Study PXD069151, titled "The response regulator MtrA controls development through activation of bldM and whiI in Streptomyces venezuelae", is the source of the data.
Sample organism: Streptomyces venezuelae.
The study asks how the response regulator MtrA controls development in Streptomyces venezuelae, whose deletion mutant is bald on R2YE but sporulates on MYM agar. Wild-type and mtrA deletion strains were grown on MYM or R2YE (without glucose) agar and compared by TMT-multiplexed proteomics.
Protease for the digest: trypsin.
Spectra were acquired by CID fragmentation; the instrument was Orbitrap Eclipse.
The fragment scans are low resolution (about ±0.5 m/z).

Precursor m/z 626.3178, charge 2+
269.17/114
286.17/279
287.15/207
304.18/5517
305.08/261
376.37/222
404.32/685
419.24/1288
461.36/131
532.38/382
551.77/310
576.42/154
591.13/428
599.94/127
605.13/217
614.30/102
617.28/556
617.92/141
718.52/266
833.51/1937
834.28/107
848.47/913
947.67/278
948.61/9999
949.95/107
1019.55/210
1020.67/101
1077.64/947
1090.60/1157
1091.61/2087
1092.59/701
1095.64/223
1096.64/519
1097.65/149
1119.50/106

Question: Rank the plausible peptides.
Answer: (tmtpro)-VGAWDDER (confident, 99%)

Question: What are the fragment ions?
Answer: y2 304.18, y3 419.24, y7 848.47, b1 404.32, b2 461.36, b3 532.38, b4 718.52, b5 833.51, b6 948.61, b7 1077.64, y2-18 286.17, a1 376.37, precursor-18^2 617.28